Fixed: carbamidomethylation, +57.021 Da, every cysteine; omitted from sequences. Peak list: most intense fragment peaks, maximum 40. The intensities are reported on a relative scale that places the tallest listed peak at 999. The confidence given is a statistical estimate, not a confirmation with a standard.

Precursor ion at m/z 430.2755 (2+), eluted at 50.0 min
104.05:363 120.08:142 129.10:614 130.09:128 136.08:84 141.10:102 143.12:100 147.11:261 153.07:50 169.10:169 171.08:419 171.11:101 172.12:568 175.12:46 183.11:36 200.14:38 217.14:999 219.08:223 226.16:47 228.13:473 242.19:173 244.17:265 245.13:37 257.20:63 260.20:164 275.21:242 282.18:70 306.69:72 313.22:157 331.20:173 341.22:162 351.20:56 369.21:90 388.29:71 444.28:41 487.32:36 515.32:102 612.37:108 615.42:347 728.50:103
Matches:
#1 MIGGLLKK (prob. 99%)
PTMs: none
Elemental formula: C39H74N10O9S
Theoretical neutral mass: 858.5361 Da
Backbone bonds with an ion: 5 of 7
Protein's organism: Fusobacterium nucleatum
Observed mass: 858.536 Da
What each peak is:
104.05 363 immonium M
120.08 142 unassigned
129.10 614 y1-H2O
130.09 128 y1-NH3
136.08 84 unassigned
141.10 102 unassigned
143.12 100 unassigned
147.11 261 y1
153.07 50 unassigned
169.10 169 unassigned
171.08 419 unassigned
171.11 101 unassigned
172.12 568 unassigned
175.12 46 unassigned
183.11 36 unassigned
200.14 38 unassigned
217.14 999 a2
219.08 223 unassigned
226.16 47 unassigned
228.13 473 internal IGG
242.19 173 unassigned
244.17 265 unassigned
245.13 37 b2
257.20 63 y2-H2O
260.20 164 unassigned
275.21 242 y2
282.18 70 unassigned
306.69 72 unassigned
313.22 157 unassigned
331.20 173 unassigned
341.22 162 internal IGGL
351.20 56 unassigned
369.21 90 unassigned
388.29 71 y3
444.28 41 unassigned
487.32 36 unassigned
515.32 102 unassigned
612.37 108 unassigned
615.42 347 y6
728.50 103 y7

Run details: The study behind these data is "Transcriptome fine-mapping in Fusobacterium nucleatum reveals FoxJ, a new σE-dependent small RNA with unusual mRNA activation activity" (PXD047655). The sample material stems from Fusobacterium nucleatum subsp. nucleatum ATCC 23726. The sample: strain: ATCC 23726; material: cells; genome: NZ_CP028109.1. The proteins were cleaved with trypsin. Acquisition details: instrument Orbitrap Fusion, fragmentation HCD.